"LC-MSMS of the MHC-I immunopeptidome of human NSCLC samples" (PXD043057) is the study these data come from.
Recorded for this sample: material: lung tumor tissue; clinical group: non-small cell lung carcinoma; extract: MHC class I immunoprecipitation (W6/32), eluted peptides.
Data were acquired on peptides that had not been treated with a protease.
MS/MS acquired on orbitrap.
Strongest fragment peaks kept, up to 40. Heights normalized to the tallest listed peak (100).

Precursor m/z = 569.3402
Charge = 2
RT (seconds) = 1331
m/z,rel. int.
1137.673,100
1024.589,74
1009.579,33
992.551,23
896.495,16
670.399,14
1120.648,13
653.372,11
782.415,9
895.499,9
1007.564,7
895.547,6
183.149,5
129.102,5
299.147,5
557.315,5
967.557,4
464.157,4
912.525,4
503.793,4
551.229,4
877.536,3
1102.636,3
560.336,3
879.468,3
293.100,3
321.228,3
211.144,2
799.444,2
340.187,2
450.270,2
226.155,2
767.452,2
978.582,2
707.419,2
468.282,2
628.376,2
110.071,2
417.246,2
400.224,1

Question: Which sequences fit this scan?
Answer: KPIEPRREL (99%)

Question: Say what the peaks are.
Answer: y3 417.246; y5 670.399; y6 799.444; y6^2 400.224; y7 912.525; y8 1009.579; b2 226.155; b4 468.282; b7 877.536; b8^2 503.793; y5-NH3 653.372; y6-NH3 782.415; y7-NH3 895.499; y8-NH3 992.551; b3-H2O 321.228; b4-H2O 450.270; prec-H2O^2 560.336; prec 1137.673; internal-PIE 340.187

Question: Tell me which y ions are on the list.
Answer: y3, y5, y6, y7 and y8.

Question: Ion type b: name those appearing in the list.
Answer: b2, b4, b7 and b8.

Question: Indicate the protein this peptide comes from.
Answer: Hematopoietic SH2 domain-containing protein (HSH2D, Q96JZ2), residues 112 to 120.